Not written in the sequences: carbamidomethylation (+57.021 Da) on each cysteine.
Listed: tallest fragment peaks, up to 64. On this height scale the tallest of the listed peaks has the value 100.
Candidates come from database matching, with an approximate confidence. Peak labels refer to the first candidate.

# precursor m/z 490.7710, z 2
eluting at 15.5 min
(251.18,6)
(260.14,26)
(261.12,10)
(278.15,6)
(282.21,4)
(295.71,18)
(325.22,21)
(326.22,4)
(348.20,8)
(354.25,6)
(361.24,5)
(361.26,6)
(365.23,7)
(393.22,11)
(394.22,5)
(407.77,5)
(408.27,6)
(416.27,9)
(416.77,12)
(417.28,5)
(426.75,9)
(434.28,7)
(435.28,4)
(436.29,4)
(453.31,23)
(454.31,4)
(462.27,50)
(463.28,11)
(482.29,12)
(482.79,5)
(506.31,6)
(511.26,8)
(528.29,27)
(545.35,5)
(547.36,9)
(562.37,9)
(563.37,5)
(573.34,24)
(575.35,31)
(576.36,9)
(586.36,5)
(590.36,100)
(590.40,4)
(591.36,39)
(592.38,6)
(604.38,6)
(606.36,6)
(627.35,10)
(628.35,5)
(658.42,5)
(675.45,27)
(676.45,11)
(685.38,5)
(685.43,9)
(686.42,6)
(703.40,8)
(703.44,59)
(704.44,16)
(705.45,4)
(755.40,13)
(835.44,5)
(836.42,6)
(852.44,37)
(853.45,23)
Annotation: 278.15 (y2 +QM); 528.29 (y4 +HI); 627.35 (y5 +V); 755.40 (y6 +Q); 852.44 (y7 +P); 426.75 (y7^2+); 354.25 (b3 +KPQ); 453.31 (b4 +V); 590.36 (b5 +H); 295.71 (b5^2+); 703.44 (b6 +I); 416.27 (b7^2+ +Q); 260.14 (y2-H2O); 511.26 (y4-NH3); 835.44 (y7-NH3); 436.29 (b4-NH3); 573.34 (b5-NH3); 685.43 (b6-H2O); 562.37 (a5); 675.45 (a6); 454.31 (b4 iso1); 704.44 (b6 iso1); 853.45 (y7 iso1)
Call: KPQVHIQM (confidence 0.99)
PTMs: none
Calculated mass: 979.5273 Da
Backbone bonds with an ion: 7 of 7
Source protein: Cell adhesion molecule 1 (CADM1, Q9BY67)
Species: Homo sapiens
Neutral mass: 979.527 Da
Stretches of unproven order: none

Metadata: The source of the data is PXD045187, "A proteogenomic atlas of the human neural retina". The sample was taken from Homo sapiens. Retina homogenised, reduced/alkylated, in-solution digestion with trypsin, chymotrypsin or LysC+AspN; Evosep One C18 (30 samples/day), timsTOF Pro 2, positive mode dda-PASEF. Sample conditions: material: neural retina; clinical group: healthy (no visual impairment). The sample was digested using chymotrypsin. Mass spectrometer: timsTOF Pro 2. MS2 resolution: low (0.5 m/z tolerance).